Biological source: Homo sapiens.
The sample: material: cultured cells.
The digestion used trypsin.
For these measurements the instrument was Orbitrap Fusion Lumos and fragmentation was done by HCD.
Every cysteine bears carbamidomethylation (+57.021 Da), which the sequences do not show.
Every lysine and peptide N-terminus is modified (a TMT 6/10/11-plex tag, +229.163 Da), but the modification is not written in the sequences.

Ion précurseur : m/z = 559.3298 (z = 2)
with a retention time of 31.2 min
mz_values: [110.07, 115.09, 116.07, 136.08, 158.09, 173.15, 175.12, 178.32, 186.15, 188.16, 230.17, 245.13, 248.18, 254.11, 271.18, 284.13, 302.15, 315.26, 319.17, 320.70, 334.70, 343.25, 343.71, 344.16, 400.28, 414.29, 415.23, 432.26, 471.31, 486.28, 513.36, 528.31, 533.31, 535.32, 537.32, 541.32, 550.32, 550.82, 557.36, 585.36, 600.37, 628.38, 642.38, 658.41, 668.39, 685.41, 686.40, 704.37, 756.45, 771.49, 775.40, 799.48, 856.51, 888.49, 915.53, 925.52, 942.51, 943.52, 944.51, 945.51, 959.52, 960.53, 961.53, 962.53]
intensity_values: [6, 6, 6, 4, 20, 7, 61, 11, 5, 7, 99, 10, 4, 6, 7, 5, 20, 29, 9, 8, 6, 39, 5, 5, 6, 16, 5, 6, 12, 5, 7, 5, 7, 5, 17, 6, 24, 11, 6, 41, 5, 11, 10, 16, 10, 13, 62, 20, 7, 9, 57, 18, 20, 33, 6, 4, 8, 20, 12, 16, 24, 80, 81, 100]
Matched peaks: 175.12 y1+ | 319.17 y3+ | 432.26 y4+ | 533.31 y5+ | 704.37 y7+ | 775.40 y8+ | 343.25 b1+ | 414.29 b2+ | 471.31 b3+ | 585.36 b4+ | 686.40 b5+ | 799.48 b6+ | 856.51 b7+ | 158.09 y1-NH3+ | 245.13 y2-NH3+ | 302.15 y3-NH3+ | 415.23 y4-NH3+ | 668.39 b5-H2O+ | 925.52 b8-H2O+ | 315.26 a1+ | 557.36 a4+ | 658.41 a5+ | 771.49 a6+ | 550.32 parent-H2O++ | 550.82 parent-NH3++ | 344.16 int(AGNT) | 230.17 cleaved tag
Putative peptide: LAGNTLGSR
Certainty: 0.99
Mods: only the fixed ones
Elemental formula: C44[13C]4H85N14[15N]O15
Calculated monoisotopic mass: 1116.6454 Da
Precursor mass error: -0.3 ppm
Matched intensity: 53%
Cleavages seen: 8 of 8
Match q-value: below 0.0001
Protein: E3 ubiquitin-protein ligase UBR5 (UBR5, O95071)
Position in protein: 123-131
Precursor neutral mass: 1116.645 Da